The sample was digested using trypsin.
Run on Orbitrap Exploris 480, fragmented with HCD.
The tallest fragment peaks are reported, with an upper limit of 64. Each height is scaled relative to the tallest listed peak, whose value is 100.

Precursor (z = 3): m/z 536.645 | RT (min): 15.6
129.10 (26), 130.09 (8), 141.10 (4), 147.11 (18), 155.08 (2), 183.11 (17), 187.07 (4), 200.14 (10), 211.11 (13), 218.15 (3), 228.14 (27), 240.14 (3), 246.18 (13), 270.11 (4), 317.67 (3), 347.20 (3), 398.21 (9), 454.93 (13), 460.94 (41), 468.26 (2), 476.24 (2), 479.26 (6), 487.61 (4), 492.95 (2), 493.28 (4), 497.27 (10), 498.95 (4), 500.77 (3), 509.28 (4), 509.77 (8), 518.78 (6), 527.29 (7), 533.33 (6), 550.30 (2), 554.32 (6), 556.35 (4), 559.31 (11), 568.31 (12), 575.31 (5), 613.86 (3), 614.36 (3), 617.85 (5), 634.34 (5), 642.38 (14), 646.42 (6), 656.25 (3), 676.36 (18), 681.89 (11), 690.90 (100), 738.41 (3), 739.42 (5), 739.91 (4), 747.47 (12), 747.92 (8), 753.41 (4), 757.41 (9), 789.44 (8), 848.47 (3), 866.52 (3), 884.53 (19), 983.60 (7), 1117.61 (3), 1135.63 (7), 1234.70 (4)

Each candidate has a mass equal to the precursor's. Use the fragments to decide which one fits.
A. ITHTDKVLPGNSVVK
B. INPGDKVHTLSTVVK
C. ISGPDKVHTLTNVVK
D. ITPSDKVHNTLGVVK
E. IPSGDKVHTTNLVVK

B.

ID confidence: 0.99
Identified fragments:
- y13(2+), 690.90
- y13(3+), 460.94
- b2, 228.14
- y1-H2O, 129.10
- y8, 884.53
- y1, 147.11
- y12(2+), 642.38
- b2-NH3, 211.11
- y2, 246.18
- y7, 747.47
- y13-H2O(2+), 681.89
- a2, 200.14
- internal PGDKV, 497.27
- internal PGDK, 398.21
- y1-NH3, 130.09
- y14(2+), 747.92
- y9, 983.60
- y6, 646.42
- y5, 533.33
- internal PGDKVH, 634.34
- internal PGD, 270.11
- y14(3+), 498.95
- y10(2+), 556.35
- y11(2+), 613.86
- y8-H2O, 866.52
- internal PG, 155.08